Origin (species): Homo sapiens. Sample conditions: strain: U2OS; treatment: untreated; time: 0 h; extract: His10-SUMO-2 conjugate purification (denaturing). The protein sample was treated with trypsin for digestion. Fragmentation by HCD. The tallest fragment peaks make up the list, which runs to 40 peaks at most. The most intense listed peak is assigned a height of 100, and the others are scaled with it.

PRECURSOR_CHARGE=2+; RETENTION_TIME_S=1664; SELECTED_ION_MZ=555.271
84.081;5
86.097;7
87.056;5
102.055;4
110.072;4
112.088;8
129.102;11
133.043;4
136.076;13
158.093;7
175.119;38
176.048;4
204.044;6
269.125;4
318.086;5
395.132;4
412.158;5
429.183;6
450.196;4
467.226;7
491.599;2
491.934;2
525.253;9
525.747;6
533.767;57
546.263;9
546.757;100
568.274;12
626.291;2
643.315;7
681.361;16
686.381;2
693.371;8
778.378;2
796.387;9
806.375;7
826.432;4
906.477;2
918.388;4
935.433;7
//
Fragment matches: y1 at 175.119; y3 at 467.226; y4 at 568.274; y5 at 681.361; y6 at 796.387; b3 at 429.183; b5 at 643.315; b6 at 806.375; b7 at 935.433; y1-NH3 at 158.093; y3-NH3 at 450.196; y6-H2O at 778.378; b3-NH3 at 412.158; b5-NH3 at 626.291; b7-NH3 at 918.388; p-H2O++ at 546.263; p-NH3++ at 546.757; L/I immonium at 86.097; N immonium at 87.056; E immonium at 102.055; R-NH3 immonium at 112.088; Y immonium at 136.076
Proposed sequence: [Carbamyl]-NRDLTYER [confident, 99%]
Modifications: carbamylation on the N-terminus; Chemical formula: C45H72N16O17; Calculated mass: 1108.5261 Da; Cleavages seen: 6 of 7; From protein: Zinc finger MYM-type protein 4 (ZMYM4, Q5VZL5); Protein positions: 172-179; Order not fixed by the main ion series: N1-R2